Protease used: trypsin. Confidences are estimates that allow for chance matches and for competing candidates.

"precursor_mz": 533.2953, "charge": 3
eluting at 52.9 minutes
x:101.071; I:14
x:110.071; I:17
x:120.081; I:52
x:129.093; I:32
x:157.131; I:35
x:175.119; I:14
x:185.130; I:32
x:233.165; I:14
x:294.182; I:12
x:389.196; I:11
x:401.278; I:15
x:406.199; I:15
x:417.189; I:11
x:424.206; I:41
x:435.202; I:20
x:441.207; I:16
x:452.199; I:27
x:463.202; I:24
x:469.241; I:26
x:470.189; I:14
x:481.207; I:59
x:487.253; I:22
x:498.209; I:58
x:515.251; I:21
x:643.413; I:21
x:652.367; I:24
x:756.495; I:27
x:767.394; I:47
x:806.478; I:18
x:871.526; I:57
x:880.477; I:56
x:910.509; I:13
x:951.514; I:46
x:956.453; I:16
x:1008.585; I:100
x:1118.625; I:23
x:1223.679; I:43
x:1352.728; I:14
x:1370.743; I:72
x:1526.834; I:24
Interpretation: AGVFSQHDLEILLR (prob. 99%)
Modified residues: none
Calculated monoisotopic mass: 1596.8624 Da
Share of listed intensity explained: 40%
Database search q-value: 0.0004
Precursor neutral mass: 1596.864 Da
Residues the ladder does not order: G2-V3, S5-Q6, E10-L13
Fragment assignments: 101.071 a2+, 110.071 H immonium, 120.081 F immonium, 175.119 y1+, 643.413 y5+, 756.495 y6+, 871.526 y7+, 1008.585 y8+, 1118.625 y9-H2O+, 1223.679 y10+, 1352.728 y11-H2O+, 1370.743 y11+, 1526.834 y13+